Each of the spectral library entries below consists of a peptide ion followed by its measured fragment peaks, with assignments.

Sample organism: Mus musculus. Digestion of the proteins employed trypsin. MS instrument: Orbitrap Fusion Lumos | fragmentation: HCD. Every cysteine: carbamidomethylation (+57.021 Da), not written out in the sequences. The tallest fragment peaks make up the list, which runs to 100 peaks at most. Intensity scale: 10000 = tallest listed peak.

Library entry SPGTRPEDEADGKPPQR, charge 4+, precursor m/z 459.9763
```text
(112.0505 647)
(129.1023 4968)
(133.0859 144)
(136.0616 334)
(139.0865 128)
(152.0568 1199)
(155.0815 220) = internal PG
(157.0972 2135) = a2
(169.0975 112)
(175.1189 431) = y1
(178.2562 193)
(185.0924 728) = b2
(186.1236 1562) = internal GK
(187.0708 141) = internal AD
(221.0843 137)
(224.1026 125) = b3-18
(226.1190 143) = internal PQ
(227.1031 123) = internal PE
(239.0948 265)
(249.1450 4485) = y4^2
(283.1402 630)
(298.1017 108)
(299.0617 114)
(301.1507 147) = internal DGK
(303.1774 124) = y2
(315.1772 282) = internal GTR
(323.1708 117) = internal PPQ
(328.1796 121)
(341.1812 135)
(341.7026 822) = y6^2
(348.0712 226)
(354.1773 232) = b7-18^2
(369.1222 168)
(377.1804 526)
(393.1747 139)
(399.2191 180) = y7^2
(400.2303 2415) = y3
(406.5220 224)
(412.2295 235) = internal PGTR
(412.5259 735)
(420.0809 140)
(433.7160 161)
(433.9654 166)
(434.2120 159)
(434.7350 255) = y8^2
(438.2182 2130) = y16^4
(438.2524 176)
(438.4688 2030) = y16^4 M+1
(441.7013 619)
(450.8806 321)
(462.1031 194)
(477.2224 407)
(479.2726 259) = y4-18
(480.2552 254) = y4-17
(485.2187 256) = b9^2
(490.7495 130)
(495.8342 271)
(497.2827 10000) = y4
(499.2546 312)
(515.2529 118)
(525.7272 301)
(532.5966 333) = y14^3
(534.7329 1431)
(541.2706 204)
(542.0695 170)
(545.5999 296)
(551.6038 2935) = y15^3
(551.8643 111)
(554.2379 282)
(561.2516 110)
(563.2428 315)
(583.9548 732) = y16^3
(609.2789 122)
(618.2820 152)
(618.7870 186)
(625.3778 136) = y5
(627.2918 556)
(656.0963 129)
(656.3005 614)
(657.2344 131) = internal PEDEAD
(669.8163 333) = y12^2
(682.3962 429) = y6
(753.2828 109)
(753.3472 383)
(785.3422 842)
(797.4238 454) = y7
(827.4030 158)
(856.3772 546)
(882.3965 434)
(914.3823 203)
(953.4174 267)
(954.4297 284)
(969.4288 247) = b9
(971.4068 1592)
(1010.4162 127)
(1028.4252 831)
(1068.4640 534)
(1125.4751 540)
(1156.5122 340)
(1212.5089 226) = b12
```
P(correct): 0.99

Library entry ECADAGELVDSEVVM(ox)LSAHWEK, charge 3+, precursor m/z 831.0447
```text
(110.0714 1436) = imm. H
(120.0808 2019)
(129.0661 3630)
(129.1021 1691) = y1-18
(133.0860 3684)
(136.0759 2598)
(147.0766 1024)
(147.1126 1639) = y1
(173.0921 1367)
(177.1123 1809)
(178.2578 1053)
(185.1648 1011)
(187.0716 1644)
(199.0718 1182)
(199.1808 887)
(221.0848 847)
(224.1028 1348)
(225.0427 797)
(227.2007 948)
(235.1440 801)
(239.0952 2507)
(244.0753 1631)
(252.0981 1338)
(258.1084 2812) = internal ADA
(258.1454 1014) = y2-18
(272.0705 5215) = b2-18
(276.1563 1649) = y2
(277.1186 822)
(290.0804 2817) = b2
(299.0621 3838)
(300.1562 2496) = y4^2
(339.2673 806)
(343.1072 2213) = b3-18
(355.0699 10000)
(359.0278 1652)
(373.1355 1395) = internal DAGE
(412.1292 991)
(415.0378 1486)
(415.2159 793) = internal LVDS
(429.0892 1151)
(441.1450 866)
(443.1427 836)
(444.1737 874)
(458.1349 4521) = b4-18
(462.2350 1376) = y3
(477.1124 834)
(479.2311 893)
(486.2224 991)
(529.1699 986) = b5-18
(557.2571 1038)
(599.2942 1802) = y4
(650.3385 944)
(656.3270 902)
(663.3548 1004)
(670.3271 1556) = y5
(700.0204 820)
(737.3677 3979)
(757.3636 4924) = y6
(773.8649 1290) = y13^2
(796.8356 1024)
(808.4040 4526)
(822.5034 832)
(823.3990 1517) = y14^2
(825.1859 1960)
(833.3690 904)
(859.4828 1116)
(870.4401 2632) = y7
(879.4401 2566)
(944.4656 876) = y16^2
(953.4868 1184) = y8-64
(964.9725 1880)
(972.9774 1436) = y17^2
(973.4742 2952) = y17^2 M+1
(980.4875 3547)
(1001.4909 2734)
(1002.4816 896)
(1008.4896 1177) = y18^2
(1008.9901 1917) = y18^2 M+1
(1017.4809 2433) = y8
(1049.0260 1604)
(1051.5258 2156)
(1052.5421 1610)
(1066.0103 1608) = y19^2
(1100.5573 2739)
(1101.5312 956) = y20^2
(1102.0193 1158)
(1116.5554 2661) = y9
(1182.5684 1406)
(1199.6259 1267)
(1215.6210 1198) = y10
(1311.6008 1174)
(1344.6693 923) = y11
(1367.7008 917) = y12-64
(1415.7029 1305)
(1431.6927 1295) = y12
(1432.6965 1399) = y12 M+1
(1482.7336 1201) = y13-64
(1530.7123 2678)
(1546.7200 2690) = y13
(1645.8042 1117) = y14
```
P(correct): 0.99

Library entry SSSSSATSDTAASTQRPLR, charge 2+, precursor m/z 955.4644
```text
(112.0502 386)
(134.0320 249)
(138.0545 367)
(152.0563 303)
(157.1081 281) = y1-18
(168.0652 280)
(175.0708 204) = b2
(175.1189 1932) = y1
(204.0865 415)
(226.0817 308)
(244.0921 609) = b3-18
(304.1127 256) = internal TSD
(306.0476 303)
(315.1294 274)
(331.1245 425) = b4-18
(357.1412 228)
(366.1420 199)
(368.2281 258) = y3-17
(385.2552 1820) = y3
(400.1459 281)
(418.1561 250) = b5-18
(420.0803 243)
(444.1732 257)
(453.1720 323)
(471.1840 489)
(489.1924 399) = b6-18
(500.0463 360)
(500.2863 262) = y9^2
(507.2034 300) = b6
(524.3308 385) = y4-17
(528.7992 339)
(541.8067 213) = y10-18^2
(550.8115 10000) = y10^2
(554.2216 195)
(572.2294 243)
(573.2379 300)
(590.2393 306) = b7-18
(599.3199 493) = y11-18^2
(599.8124 246) = y11-17^2
(608.2557 279) = b7
(608.3246 322) = y11^2
(618.2736 260)
(651.8421 512) = y12^2
(652.3921 236) = y5-17
(694.0444 199)
(702.3734 268) = y13^2
(737.8831 393) = y14^2
(738.3838 495) = y14^2 M+1
(753.4343 421) = y6-17
(770.4627 231) = y6
(781.4028 702) = y15^2
(784.5101 496)
(792.7742 197)
(810.3135 679) = b9
(824.9206 216) = y16^2
(825.4207 289) = y16^2 M+1
(831.5291 184)
(840.0609 204)
(840.4661 1073) = y7-17
(848.1541 286)
(855.5098 208)
(857.4938 399) = y7
(868.4330 488) = y17^2
(911.5064 1217) = y8-17
(914.1688 211)
(916.4359 222)
(923.4238 236)
(924.4420 474)
(928.5317 335) = y8
(928.9448 259)
(931.4428 310)
(931.9468 405)
(933.4504 2902)
(937.4515 587)
(937.9515 975)
(940.4589 2023)
(946.4575 6754) = precursor-18^2
(946.9576 8977) = precursor-17^2
(982.5335 688) = y9-17
(999.5640 343) = y9
(1047.4760 224)
(1083.5853 619) = y10-17
(1092.4536 221)
(1100.6145 1384) = y10
(1198.6158 775) = y11-17
(1215.6466 392) = y11
(1237.5693 211)
(1285.6469 1087) = y12-17
(1302.6790 475) = y12
(1386.7012 1145) = y13-17
(1403.7233 568) = y13
(1457.7264 432) = y14-17
(1458.7321 460) = y14-17 M+1
(1508.6610 259) = b16-17
(1525.6716 868) = b16
(1562.8159 219)
(1707.8093 236) = a18
(1708.8246 284) = a18 M+1
(1735.8263 646) = b18
(1753.8184 420)
```
P(correct): 0.99

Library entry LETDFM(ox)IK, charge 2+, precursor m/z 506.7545
```text
(110.0714 884)
(120.0808 1210) = imm. F
(129.0660 224)
(129.1023 858) = y1-18
(130.0863 639) = y1-17
(136.0758 1351)
(141.1023 870)
(143.1178 261)
(147.0472 653)
(147.1128 1687) = y1
(159.0917 437)
(166.0863 179)
(175.1190 657)
(183.1127 200)
(185.1649 6514)
(189.0872 234)
(191.0735 235)
(197.1285 2012)
(199.1806 704)
(201.1234 2496)
(210.0255 528)
(213.1599 3757)
(215.1391 2100) = a2
(217.0820 529)
(225.1235 534) = b2-18
(227.1755 481)
(229.1184 437)
(230.1500 167)
(233.1647 185)
(239.1142 187)
(243.1340 472) = b2
(258.0990 228)
(260.1969 906) = y2
(271.1770 177)
(272.1765 325)
(275.1255 573)
(277.1551 311)
(278.1536 1771)
(279.0979 301)
(288.2031 785)
(294.1482 346)
(300.1555 196)
(307.1185 189)
(316.1138 368)
(324.1452 822)
(326.1706 365) = b3-18
(326.2434 550)
(341.1460 194)
(351.2025 166)
(356.2181 216)
(377.1820 203) = y6-17^2
(380.1453 811)
(385.6921 226) = y6^2
(391.2376 760)
(392.1818 396)
(401.2406 230)
(407.2316 242) = y3
(411.1873 174)
(413.2384 252)
(417.2456 236)
(423.1869 556)
(429.1979 622)
(441.1975 713) = b4-18
(446.2608 1334)
(461.2054 215)
(493.2290 555)
(498.7411 181)
(514.2910 297)
(531.2561 178)
(531.2895 352)
(531.7622 371)
(540.7688 272)
(542.2825 679)
(554.3009 1552) = y4
(557.2928 443)
(558.2538 234)
(570.2957 422)
(575.3035 2593)
(586.2512 189)
(600.2924 248)
(604.2631 192)
(609.2949 283)
(621.3229 190)
(627.3699 185)
(655.3651 262)
(669.3276 1536) = y5
(685.3231 468)
(688.3872 4683)
(693.8236 244)
(694.3527 635)
(722.3704 806)
(770.3749 2502) = y6
(779.4416 316)
(783.4656 179)
(786.3696 1149)
(801.4711 10000)
(841.4193 395)
(900.5402 1296)
(942.4689 742)
(943.4685 762)
```
P(correct): 0.98